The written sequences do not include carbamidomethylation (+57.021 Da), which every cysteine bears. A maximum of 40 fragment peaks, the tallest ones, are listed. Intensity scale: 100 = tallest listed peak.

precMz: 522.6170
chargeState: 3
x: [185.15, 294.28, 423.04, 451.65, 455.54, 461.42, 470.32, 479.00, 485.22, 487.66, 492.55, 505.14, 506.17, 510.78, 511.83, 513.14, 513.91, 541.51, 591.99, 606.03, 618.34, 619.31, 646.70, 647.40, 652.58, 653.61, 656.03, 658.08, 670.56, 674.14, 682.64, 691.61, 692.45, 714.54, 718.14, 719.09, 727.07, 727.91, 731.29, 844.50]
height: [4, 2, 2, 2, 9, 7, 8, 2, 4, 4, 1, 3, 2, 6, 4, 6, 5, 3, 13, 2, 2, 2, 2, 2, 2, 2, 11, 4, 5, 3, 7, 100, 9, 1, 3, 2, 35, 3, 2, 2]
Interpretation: IAAQTQEIQALHSR - high, 99%
Molecular formula: C66H112N22O22
Monoisotopic mass: 1564.8322 Da
Mass error: -1.9 ppm
Cleavages seen: 5 of 13
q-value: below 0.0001
Measured neutral mass: 1564.829 Da
Fragment matches: 691.61 is y12^2; 727.07 is y13^2; 591.99 is y10^2; 656.03 is y11^2; 455.54 is y12-H2O^3 or y12-NH3^3; 461.42 is y12^3; 185.15 is b2; 485.22 is b5; 541.51 is y9^2

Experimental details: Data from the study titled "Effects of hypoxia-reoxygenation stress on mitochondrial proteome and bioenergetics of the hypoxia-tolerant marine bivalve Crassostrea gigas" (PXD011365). Organism: Magallana gigas. The sample: material: gill mitochondria; extract: phosphoprotein-enriched mitochondrial proteins. The proteins were cleaved with trypsin. Fragments were measured at unit resolution, so match them within 0.5 m/z.